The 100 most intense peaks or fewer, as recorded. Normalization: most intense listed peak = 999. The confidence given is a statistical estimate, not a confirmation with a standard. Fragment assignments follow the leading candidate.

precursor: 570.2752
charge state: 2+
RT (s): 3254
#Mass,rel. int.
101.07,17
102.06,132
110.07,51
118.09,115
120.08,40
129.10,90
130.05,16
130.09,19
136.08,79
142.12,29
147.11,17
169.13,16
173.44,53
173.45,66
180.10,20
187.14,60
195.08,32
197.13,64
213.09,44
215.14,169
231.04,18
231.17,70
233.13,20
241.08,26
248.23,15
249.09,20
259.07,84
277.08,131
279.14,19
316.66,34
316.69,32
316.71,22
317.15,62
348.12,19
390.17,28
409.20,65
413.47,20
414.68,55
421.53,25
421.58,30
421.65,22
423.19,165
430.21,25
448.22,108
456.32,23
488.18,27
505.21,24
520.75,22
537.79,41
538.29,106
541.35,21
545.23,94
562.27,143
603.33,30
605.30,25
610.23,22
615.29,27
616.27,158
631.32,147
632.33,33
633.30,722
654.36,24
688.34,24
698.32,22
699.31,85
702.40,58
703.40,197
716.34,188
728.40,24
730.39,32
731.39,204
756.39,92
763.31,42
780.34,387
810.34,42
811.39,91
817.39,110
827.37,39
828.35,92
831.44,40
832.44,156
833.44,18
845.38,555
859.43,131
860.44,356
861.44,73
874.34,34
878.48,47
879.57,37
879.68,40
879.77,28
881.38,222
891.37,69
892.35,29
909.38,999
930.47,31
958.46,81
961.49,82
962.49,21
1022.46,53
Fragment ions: 118.09 y1, 231.17 y2, 448.22 b4, 562.27 b5, 633.30 b6, 317.15 b6(2+), 780.34 b7, 909.38 b8, 1022.46 b9, 430.21 b4-H2O, 545.23 b5-NH3, 615.29 b6-H2O, 616.27 b6-NH3, 716.34 b7-CH4SO, 763.31 b7-NH3, 845.38 b8-CH4SO, 891.37 b8-H2O, 892.35 b8-NH3, 958.46 b9-CH4SO, 605.30 a6, 881.38 a8, 348.12 int(AM(+15.99)E), 390.17 int(M(+15.99)EL), 102.06 imm(E), 120.08 imm(F)
Best match: KGFDNAM(+15.99)ELV, probability 99%
Bond coverage: 6 of 9 | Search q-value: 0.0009 | Order not fixed by the main ion series: K1-D4

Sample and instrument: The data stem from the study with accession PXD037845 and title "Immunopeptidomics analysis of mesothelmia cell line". The biological source of the sample is Homo sapiens. Data were acquired on peptides that had not been treated with a protease. These spectra were measured on Orbitrap Fusion.